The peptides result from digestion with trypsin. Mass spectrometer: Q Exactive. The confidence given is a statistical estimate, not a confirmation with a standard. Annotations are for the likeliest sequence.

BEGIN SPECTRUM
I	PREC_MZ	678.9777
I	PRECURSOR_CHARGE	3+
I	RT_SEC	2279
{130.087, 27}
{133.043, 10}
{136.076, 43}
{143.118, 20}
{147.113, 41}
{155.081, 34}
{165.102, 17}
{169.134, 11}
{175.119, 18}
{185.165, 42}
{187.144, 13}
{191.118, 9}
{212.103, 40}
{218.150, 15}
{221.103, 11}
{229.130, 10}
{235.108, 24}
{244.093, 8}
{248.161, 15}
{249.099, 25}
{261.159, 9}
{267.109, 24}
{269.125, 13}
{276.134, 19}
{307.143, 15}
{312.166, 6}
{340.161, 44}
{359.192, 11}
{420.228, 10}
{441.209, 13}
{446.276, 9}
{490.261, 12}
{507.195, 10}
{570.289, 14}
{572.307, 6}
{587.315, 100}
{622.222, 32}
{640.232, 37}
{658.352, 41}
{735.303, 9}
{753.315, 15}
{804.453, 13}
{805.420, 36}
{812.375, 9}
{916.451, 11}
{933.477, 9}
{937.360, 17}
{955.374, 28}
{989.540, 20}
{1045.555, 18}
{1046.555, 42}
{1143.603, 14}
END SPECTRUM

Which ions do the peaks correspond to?
130.087 is y1-NH3, 147.113 is y1, 212.103 is int. PN, 248.161 is y2, 249.099 is b2-H2O, 267.109 is b2, 276.134 is int. FQ, 340.161 is int. PNQ, 359.192 is y3-NH3, 441.209 is int. PNQT, 490.261 is y4, 507.195 is b5-H2O, 570.289 is y5-NH3, 587.315 is y5, 622.222 is b6-H2O, 640.232 is b6, 658.352 is y6, 735.303 is b7-H2O, 753.315 is b7, 805.420 is y7, 916.451 is y8-NH3, 933.477 is y8, 937.360 is b9-H2O, 955.374 is b9

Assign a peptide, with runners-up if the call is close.
EHGSNDLSDFQFAPNQTK (very strong, 99%)

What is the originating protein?
Protein 4.1 (EPB41L2, A0A3Q2LMX0), residues 344 to 361.

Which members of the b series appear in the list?
b2, b6, b7 and b9.